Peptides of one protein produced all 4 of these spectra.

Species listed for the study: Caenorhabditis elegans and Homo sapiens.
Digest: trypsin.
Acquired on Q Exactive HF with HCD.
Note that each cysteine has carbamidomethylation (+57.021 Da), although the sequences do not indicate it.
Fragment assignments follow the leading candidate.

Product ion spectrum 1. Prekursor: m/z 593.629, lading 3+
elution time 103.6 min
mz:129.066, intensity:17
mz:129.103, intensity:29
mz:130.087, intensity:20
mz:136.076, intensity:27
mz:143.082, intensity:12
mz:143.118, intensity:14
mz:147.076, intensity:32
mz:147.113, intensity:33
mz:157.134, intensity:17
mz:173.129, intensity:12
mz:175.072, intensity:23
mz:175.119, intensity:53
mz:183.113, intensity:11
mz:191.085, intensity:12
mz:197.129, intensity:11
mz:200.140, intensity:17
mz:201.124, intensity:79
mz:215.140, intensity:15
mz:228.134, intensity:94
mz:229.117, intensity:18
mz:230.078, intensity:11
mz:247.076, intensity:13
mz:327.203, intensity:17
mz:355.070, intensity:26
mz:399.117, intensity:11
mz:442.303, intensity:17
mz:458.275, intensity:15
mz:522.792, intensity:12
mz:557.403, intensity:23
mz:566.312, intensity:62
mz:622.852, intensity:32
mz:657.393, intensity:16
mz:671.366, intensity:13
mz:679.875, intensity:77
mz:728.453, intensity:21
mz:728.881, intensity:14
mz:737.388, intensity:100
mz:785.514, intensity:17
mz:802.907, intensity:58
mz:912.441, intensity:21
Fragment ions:
m/z 147.076: a2
m/z 173.129: internal LS-CO
m/z 175.072: b2
m/z 175.119: y1
m/z 183.113: internal LS-H2O
m/z 197.129: internal TL-H2O
m/z 200.140: internal NL-CO
m/z 201.124: internal LS
m/z 215.140: internal TL
m/z 228.134: internal NL
m/z 230.078: internal DN
m/z 247.076: internal MD
m/z 458.275: y7^2+
m/z 522.792: y8^2+
m/z 566.312: y9^2+
m/z 622.852: y10^2+
m/z 671.366: y11-NH3^2+
m/z 679.875: y11^2+
m/z 728.881: y12-NH3^2+
m/z 737.388: y12^2+
m/z 802.907: y13^2+
Peptide matches:
#1 SSMDNLSEQIETLRR | 99%

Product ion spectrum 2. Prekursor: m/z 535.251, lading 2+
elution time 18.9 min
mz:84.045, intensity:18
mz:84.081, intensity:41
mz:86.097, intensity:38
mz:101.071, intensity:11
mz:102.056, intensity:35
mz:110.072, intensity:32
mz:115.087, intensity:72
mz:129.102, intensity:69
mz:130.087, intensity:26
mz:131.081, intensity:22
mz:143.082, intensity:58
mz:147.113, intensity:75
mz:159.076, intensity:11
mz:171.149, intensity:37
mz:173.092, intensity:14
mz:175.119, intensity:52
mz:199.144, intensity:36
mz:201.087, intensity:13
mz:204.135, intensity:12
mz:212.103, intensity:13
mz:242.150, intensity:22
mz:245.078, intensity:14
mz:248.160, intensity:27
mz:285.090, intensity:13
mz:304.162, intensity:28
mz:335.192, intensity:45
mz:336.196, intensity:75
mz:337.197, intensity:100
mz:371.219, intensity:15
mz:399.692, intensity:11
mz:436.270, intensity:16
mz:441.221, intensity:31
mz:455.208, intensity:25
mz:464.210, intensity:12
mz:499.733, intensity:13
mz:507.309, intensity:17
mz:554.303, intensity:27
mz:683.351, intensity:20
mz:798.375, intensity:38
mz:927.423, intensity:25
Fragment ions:
m/z 84.045: Imm-E-H2O
m/z 86.097: Imm-L/I
m/z 102.056: Imm-E
m/z 110.072: Imm-H
m/z 115.087: a2
m/z 143.082: b2
m/z 175.119: y1
m/z 304.162: y2
m/z 399.692: y6^2+
m/z 441.221: y3
m/z 455.208: y7-H2O^2+
m/z 464.210: y7^2+
m/z 499.733: y8^2+
m/z 554.303: y4
m/z 683.351: y5
m/z 798.375: y6
m/z 927.423: y7
Peptide matches:
#1 AAEDELHER | 99%

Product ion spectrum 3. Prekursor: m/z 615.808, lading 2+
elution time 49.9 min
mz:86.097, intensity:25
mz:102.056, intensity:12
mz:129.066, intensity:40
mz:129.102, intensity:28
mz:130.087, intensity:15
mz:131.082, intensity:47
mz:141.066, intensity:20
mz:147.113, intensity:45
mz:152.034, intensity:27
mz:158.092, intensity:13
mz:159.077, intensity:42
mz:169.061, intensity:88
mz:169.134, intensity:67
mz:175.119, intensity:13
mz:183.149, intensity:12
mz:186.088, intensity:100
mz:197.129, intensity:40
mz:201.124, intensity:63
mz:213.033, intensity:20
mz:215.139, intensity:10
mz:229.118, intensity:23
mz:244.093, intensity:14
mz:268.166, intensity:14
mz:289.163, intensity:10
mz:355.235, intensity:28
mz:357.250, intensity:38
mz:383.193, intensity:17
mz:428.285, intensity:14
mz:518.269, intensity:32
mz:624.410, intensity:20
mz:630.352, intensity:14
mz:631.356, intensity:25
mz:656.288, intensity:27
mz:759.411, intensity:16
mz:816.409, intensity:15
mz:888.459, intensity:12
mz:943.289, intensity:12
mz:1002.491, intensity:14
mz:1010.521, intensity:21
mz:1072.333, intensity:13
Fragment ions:
m/z 86.097: Imm-L/I
m/z 102.056: Imm-E
m/z 158.092: y1-NH3
m/z 175.119: y1
m/z 201.124: a2
m/z 229.118: b2
m/z 289.163: y3
m/z 518.269: y5
m/z 631.356: y6
m/z 759.411: y7
m/z 888.459: y8
m/z 1002.491: y9
Peptide matches:
#1 DINEQITQGGR | 99%

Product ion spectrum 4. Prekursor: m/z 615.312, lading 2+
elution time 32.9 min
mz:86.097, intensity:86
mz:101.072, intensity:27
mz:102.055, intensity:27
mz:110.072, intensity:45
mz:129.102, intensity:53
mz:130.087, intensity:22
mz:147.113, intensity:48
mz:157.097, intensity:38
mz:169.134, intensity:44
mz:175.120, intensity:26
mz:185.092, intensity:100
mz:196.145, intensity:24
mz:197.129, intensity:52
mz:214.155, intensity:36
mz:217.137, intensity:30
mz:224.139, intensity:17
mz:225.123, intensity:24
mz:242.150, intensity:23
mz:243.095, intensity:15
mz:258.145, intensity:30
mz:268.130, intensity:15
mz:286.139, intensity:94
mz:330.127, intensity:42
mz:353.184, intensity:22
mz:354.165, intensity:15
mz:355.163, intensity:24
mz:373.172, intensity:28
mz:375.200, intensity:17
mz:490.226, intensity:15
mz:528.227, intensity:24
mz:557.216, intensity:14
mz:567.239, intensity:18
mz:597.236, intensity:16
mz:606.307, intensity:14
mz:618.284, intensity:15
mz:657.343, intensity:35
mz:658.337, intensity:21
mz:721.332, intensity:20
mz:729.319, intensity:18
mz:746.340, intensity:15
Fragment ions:
m/z 86.097: Imm-L/I
m/z 101.072: a1
m/z 102.055: Imm-E
m/z 129.102: y1-H2O
m/z 130.087: y1-NH3
m/z 147.113: y1
m/z 214.155: a2
m/z 224.139: b2-H2O
m/z 225.123: b2-NH3
m/z 242.150: b2
m/z 353.184: b3-H2O
m/z 354.165: b3-NH3
m/z 375.200: y3
m/z 490.226: y4
m/z 606.307: precursor-H2O^2+
m/z 618.284: y5
m/z 729.319: y6-NH3
m/z 746.340: y6
Peptide matches:
#1 QLEIQQDNNK | 99%

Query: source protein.
Myosin-1 (myo-1, P02567, Caenorhabditis elegans).